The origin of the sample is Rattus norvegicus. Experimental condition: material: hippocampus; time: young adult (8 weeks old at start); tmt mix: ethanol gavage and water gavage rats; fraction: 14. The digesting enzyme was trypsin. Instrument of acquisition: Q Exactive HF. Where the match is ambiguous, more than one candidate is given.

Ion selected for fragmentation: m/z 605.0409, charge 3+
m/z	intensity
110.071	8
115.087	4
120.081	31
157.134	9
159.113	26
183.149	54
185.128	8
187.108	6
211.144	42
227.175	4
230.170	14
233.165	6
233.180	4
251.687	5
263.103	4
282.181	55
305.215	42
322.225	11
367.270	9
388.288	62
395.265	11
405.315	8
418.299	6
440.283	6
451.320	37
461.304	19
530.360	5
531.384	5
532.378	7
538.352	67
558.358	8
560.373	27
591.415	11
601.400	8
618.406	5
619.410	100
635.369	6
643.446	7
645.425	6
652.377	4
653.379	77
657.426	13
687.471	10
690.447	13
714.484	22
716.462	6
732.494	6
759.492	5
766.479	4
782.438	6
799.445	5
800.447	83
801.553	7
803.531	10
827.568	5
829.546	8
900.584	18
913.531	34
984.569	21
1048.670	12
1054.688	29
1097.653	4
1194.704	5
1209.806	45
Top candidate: SVK[TMTpro]PLALFDSK[TMTpro]
Certainty: high
Next best: none
Molecular formula: C72[13C]14H143N15[15N]4O22; Theoretical neutral mass: 1812.1006 Da; Share of listed intensity explained: 69%; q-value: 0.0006; Observed mass: 1812.101 Da
Explained peaks:
110.071	8	?
115.087	4	?
120.081	31	imm F
157.134	9	int LA-CO
159.113	26	a2
183.149	54	int PL-CO
185.128	8	int LA
187.108	6	b2
211.144	42	int PL
227.175	4	?
230.170	14	?
233.165	6	?
233.180	4	?
251.687	5	?
263.103	4	int FD
282.181	55	int PLA
305.215	42	whole tag
322.225	11	?
367.270	9	?
388.288	62	?
395.265	11	int PLAL
405.315	8	?
418.299	6	?
440.283	6	?
451.320	37	y1
461.304	19	?
530.360	5	int K[TMTpro]P
531.384	5	?
532.378	7	int VK[TMTpro]
538.352	67	y2
558.358	8	?
560.373	27	?
591.415	11	a3
601.400	8	b3-H2O
618.406	5	?
619.410	100	b3
635.369	6	y3-H2O
643.446	7	int K[TMTpro]PL
645.425	6	?
652.377	4	?
653.379	77	y3
657.426	13	?
687.471	10	?
690.447	13	?
714.484	22	int K[TMTpro]PLA
716.462	6	b4
732.494	6	?
759.492	5	?
766.479	4	?
782.438	6	y4-H2O
799.445	5	?
800.447	83	y4
801.553	7	a5
803.531	10	?
827.568	5	?
829.546	8	b5
900.584	18	b6
913.531	34	y5
984.569	21	y6
1048.670	12	?
1054.688	29	?
1097.653	4	y7
1194.704	5	y8
1209.806	45	?